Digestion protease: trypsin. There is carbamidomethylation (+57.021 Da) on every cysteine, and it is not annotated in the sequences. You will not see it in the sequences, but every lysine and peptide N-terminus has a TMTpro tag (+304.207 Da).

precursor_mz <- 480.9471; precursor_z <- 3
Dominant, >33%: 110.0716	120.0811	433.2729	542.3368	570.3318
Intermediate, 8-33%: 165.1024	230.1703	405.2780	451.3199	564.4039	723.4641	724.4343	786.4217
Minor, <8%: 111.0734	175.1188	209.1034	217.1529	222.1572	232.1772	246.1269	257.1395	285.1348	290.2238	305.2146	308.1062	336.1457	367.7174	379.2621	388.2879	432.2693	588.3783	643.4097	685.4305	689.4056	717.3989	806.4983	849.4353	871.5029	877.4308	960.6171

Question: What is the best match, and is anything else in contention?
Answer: GAHFCLK
ID confidence: 99%

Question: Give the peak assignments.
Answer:
| m/z | ion |
|---|---|
| 110.0716 | imm H |
| 111.0734 | imm H isotope |
| 120.0811 | imm F |
| 209.1034 | internal AH |
| 257.1395 | internal HF-CO |
| 285.1348 | internal HF |
| 305.2146 | tag ion |
| 308.1062 | internal FC |
| 405.2780 | a2 |
| 433.2729 | b2 |
| 451.3199 | y1 |
| 542.3368 | a3 |
| 564.4039 | y2 |
| 570.3318 | b3 |
| 689.4056 | a4 |
| 717.3989 | b4 |
| 724.4343 | y3 |
| 849.4353 | a5 |
| 871.5029 | y4 |
| 877.4308 | b5 |

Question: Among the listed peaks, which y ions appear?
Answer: y1, y2, y3 and y4.

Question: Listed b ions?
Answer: b2, b3, b4 and b5.

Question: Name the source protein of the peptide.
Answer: Dysferlin (DYSF, O75923), residues 378 to 384.

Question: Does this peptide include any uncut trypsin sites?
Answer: Missed cleavages: none.